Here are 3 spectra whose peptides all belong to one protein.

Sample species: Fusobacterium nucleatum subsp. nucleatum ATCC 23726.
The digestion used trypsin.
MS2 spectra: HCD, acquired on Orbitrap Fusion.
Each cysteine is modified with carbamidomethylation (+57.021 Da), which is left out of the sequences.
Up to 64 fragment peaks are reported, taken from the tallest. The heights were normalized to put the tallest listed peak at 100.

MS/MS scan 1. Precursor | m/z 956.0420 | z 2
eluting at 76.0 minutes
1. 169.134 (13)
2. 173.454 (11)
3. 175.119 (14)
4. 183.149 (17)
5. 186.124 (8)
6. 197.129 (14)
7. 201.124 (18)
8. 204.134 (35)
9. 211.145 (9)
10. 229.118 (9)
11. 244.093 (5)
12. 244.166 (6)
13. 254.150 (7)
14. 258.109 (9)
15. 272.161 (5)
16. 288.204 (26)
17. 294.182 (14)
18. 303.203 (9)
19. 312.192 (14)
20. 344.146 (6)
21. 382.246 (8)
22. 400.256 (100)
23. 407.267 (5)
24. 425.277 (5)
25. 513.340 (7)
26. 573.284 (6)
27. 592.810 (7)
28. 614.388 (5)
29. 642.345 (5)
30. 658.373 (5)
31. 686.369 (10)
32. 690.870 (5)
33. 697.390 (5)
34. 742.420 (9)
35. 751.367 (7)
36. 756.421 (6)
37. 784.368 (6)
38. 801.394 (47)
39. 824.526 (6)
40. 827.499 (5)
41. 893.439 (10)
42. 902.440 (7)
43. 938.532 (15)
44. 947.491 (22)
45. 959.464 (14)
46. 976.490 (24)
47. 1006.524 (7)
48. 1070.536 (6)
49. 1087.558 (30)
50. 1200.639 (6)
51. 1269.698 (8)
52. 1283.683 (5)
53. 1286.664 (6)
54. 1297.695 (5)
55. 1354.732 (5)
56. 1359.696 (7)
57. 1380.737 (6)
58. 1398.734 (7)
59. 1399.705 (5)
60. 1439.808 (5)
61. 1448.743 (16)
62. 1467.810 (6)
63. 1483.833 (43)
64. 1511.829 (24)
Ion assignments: y2 +GK = 204.134 | y3 +V = 303.203 | y4 +P = 400.256 | y5 +I = 513.340 | y6 +T = 614.388 | y8 +PI = 824.526 | b5 = 573.284 | b6 +I = 686.369 | b7 +D = 801.394 | b8 +T = 902.440 | b9 +G = 959.464 | b10 +K = 1087.558 | b11²⁺ +P = 592.810 | b12 +I = 1297.695 | b13 +T = 1398.734 | b14 +I = 1511.829 | b14²⁺ = 756.421 | y2-H2O = 186.124 | y4-H2O = 382.246 | b7-NH3 = 784.368 | b10-NH3 = 1070.536 | b13-H2O = 1380.737 | b13-H2O²⁺ = 690.870 | a6 = 658.373 | a12 = 1269.698 | a14 = 1483.833 | int(PV-CO) = 169.134 | int(PI-CO) = 183.149 | int(PV) = 197.129 | int(EV-CO) = 201.124 | int(PI) = 211.145 | int(EV) = 229.118 | int(PVG) = 254.150 | int(PIT-H2O) = 294.182 | int(PIT) = 312.192 | int(PITI) = 425.277
Best candidate: RGMEVIDTGKPITIPVGK (confidence 0.99)

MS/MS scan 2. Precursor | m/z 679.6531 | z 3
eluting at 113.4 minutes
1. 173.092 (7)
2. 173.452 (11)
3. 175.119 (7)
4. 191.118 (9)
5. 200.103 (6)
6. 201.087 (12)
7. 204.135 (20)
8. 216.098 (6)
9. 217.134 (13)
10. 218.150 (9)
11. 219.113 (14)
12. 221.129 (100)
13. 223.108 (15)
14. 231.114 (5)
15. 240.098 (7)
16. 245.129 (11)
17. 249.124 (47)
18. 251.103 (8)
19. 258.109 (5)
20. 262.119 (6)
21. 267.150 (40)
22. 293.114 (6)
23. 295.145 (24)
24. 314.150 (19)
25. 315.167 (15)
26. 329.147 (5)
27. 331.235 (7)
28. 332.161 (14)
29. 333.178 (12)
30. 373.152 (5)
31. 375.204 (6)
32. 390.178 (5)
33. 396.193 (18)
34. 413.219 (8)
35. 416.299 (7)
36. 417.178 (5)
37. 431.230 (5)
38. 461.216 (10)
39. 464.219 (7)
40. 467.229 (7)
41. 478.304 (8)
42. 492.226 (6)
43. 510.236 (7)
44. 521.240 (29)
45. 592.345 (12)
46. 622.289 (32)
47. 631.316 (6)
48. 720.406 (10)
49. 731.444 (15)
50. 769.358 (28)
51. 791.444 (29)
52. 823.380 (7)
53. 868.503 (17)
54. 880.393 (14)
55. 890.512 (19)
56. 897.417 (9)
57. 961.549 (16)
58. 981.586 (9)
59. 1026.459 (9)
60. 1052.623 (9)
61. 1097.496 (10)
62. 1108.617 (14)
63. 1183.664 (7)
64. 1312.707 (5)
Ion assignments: y2 +GK = 204.135 | y3 +E = 333.178 | y4 +M = 464.219 | y5 +G = 521.240 | y6 +T = 622.289 | y7 +F = 769.358 | y8 +Q = 897.417 | y9 +E = 1026.459 | y10 +A = 1097.496 | b2 +FF = 295.145 | b4 +SQ = 510.236 | y3-H2O = 315.167 | y8-NH3 = 880.393 | b4-H2O = 492.226 | b7-H2O = 823.380 | a2 = 267.150 | int(PFS-H2O) = 314.150 | int(AEQ) = 329.147 | int(PFS) = 332.161 | int(PFSV) = 431.230
Best candidate: FFSQPFSVAEQFTGMEGK (confidence 0.99)
Further peaks fit a co-eluting peptide: YSYEALEMALHSLDIKR/3 at m/z 680.35, with y1 = 175.119 | b2 = 251.103 | y3 = 416.299 | y6 = 731.444 | y7 = 868.503 | y8 = 981.586 | y9 = 1052.623 | y10 = 1183.664 | y11 = 1312.707

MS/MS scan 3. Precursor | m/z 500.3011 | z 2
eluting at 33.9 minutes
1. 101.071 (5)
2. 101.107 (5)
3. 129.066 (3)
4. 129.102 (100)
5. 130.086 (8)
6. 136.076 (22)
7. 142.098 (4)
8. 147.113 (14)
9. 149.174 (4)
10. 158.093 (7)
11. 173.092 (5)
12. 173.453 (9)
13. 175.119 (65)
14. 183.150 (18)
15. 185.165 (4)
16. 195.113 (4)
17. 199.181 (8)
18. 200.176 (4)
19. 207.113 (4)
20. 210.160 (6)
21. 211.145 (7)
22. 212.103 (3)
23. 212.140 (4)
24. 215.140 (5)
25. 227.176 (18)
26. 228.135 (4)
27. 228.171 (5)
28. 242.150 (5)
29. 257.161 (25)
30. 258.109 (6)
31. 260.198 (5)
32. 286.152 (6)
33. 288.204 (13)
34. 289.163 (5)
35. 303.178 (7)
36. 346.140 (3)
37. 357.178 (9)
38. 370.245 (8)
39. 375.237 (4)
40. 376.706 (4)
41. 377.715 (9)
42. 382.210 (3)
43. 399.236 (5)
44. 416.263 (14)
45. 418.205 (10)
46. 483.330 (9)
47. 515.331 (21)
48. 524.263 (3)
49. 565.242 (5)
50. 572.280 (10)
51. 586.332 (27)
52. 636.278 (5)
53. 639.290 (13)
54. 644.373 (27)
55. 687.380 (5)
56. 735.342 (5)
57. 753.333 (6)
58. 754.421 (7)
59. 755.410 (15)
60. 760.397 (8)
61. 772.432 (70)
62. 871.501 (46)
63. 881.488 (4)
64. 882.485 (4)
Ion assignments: y1 +R = 175.119 | y2 +Q = 303.178 | y3 +L = 416.263 | y4 +V = 515.331 | y5 +E = 644.373 | y6 +Q = 772.432 | y7 +V = 871.501 | b2 +KV = 228.171 | y1-NH3 = 158.093 | y2-NH3 = 286.152 | y3-NH3 = 399.236 | y6-H2O = 754.421 | y6-NH3 = 755.410 | y6-H2O²⁺ = 377.715 | b2-H2O = 210.160 | b2-NH3 = 211.145 | a1 = 101.107 | a2 = 200.176 | int(VQ) = 228.135 | int(LQ) = 242.150 | int(QE) = 258.109 | int(VQE) = 357.178 | immonium Q = 101.071
Best candidate: KVQEVLQR (confidence 0.99)

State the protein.
ATP synthase subunit beta (atpD, Q8RGE2).

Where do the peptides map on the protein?
RGMEVIDTGKPITIPVGK (64-81), KVQEVLQR (360-367), FFSQPFSVAEQFTGMEGK (400-417).

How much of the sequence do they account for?
That is 44 of 462 residues, so 10%.